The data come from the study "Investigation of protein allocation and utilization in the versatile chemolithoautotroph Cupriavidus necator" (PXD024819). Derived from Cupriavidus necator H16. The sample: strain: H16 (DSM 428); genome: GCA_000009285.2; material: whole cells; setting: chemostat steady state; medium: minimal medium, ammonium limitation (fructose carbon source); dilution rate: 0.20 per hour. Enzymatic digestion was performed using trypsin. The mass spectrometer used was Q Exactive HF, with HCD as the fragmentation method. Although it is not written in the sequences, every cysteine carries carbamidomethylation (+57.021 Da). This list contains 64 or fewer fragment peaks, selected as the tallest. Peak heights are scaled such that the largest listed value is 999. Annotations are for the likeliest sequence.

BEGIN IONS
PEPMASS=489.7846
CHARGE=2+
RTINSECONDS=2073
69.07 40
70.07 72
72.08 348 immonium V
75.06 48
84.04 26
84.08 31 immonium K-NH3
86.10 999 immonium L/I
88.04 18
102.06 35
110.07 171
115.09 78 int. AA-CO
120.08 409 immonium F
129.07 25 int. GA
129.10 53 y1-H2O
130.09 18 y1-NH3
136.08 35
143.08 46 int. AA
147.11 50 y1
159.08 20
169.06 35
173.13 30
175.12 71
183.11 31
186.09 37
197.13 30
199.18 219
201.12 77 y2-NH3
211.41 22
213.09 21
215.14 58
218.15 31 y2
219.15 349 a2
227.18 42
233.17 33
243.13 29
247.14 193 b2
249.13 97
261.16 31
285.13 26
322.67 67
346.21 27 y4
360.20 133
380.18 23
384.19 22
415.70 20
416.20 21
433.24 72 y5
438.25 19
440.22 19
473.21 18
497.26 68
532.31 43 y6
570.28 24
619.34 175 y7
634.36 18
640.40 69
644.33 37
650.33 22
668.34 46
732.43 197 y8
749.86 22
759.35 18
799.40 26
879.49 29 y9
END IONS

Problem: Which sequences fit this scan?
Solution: VFLSVSGAAK [99%]
Likely interfering peptide: IIEVARPDLNADFHGQR (4+), giving y1 175.12, b2 227.18, y3 360.20, y4 497.26, y5 644.33, y6 759.35